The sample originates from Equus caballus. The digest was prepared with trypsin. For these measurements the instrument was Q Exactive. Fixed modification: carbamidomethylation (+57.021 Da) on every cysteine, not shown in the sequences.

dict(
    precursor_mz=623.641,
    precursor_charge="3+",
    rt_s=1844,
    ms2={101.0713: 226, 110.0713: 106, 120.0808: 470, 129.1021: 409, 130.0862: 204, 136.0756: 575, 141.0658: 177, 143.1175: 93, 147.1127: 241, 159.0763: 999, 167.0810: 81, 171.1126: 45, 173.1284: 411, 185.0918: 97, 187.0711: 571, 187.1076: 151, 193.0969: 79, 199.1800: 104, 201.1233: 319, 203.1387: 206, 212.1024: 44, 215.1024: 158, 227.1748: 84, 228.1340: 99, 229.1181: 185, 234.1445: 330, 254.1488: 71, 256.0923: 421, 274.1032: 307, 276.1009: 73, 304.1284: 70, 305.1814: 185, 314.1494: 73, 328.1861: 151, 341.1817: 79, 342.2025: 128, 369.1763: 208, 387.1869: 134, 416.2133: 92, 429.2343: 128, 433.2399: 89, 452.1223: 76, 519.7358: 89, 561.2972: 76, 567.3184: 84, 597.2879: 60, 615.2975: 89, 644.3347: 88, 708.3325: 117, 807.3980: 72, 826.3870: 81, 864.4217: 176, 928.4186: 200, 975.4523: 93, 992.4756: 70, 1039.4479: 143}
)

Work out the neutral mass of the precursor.
(m/z − 1.00728) × 3 = 1867.901 Da.

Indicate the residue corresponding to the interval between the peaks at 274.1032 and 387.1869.
The gap equals 113.0837 and corresponds to leucine or isoleucine (L/I), which has a residue mass of 113.0841.

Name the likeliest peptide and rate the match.
DASLLDVVQGYM(ox)QQASK (near certain, 99%)

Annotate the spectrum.
m/z 159.0763: a2
m/z 136.0756: imm. Y
m/z 187.0711: b2
m/z 256.0923: b3-H2O
m/z 173.1284: internal SL-CO
m/z 129.1021: y1-H2O
m/z 234.1445: y2
m/z 201.1233: internal SL
m/z 274.1032: b3
m/z 147.1127: y1
m/z 101.0713: imm. Q
m/z 369.1763: b4-H2O
m/z 130.0862: y1-NH3
m/z 928.4186: y8
m/z 305.1814: y3
m/z 229.1181: internal LD
m/z 864.4217: y8-CH4SO
m/z 215.1024: internal DV
m/z 328.1861: internal LDV
m/z 187.1076: internal DV-CO
m/z 1039.4479: y9-NH3
m/z 387.1869: b4
m/z 429.2343: internal SLLD
m/z 342.2025: internal LLD
m/z 708.3325: y6
m/z 199.1800: internal LL-CO
m/z 228.1340: internal VQ
m/z 416.2133: y4-NH3
m/z 519.7358: y9-H2O 2+
m/z 433.2399: y4
m/z 615.2975: b6
m/z 644.3347: y6-CH4SO
m/z 227.1748: internal LL
m/z 561.2972: y5
m/z 276.1009: internal M(ox)Q
m/z 807.3980: y7-CH4SO
m/z 992.4756: y9-CH4SO
m/z 597.2879: b6-H2O

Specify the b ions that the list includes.
b2, b3, b4 and b6.

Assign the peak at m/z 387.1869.
At m/z 387.1869: b4, corresponding to the first 4 residues (DASL), charge 1+.

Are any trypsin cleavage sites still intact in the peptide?
No missed sites.

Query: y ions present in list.
y1, y2, y3, y4, y5, y6 and y8.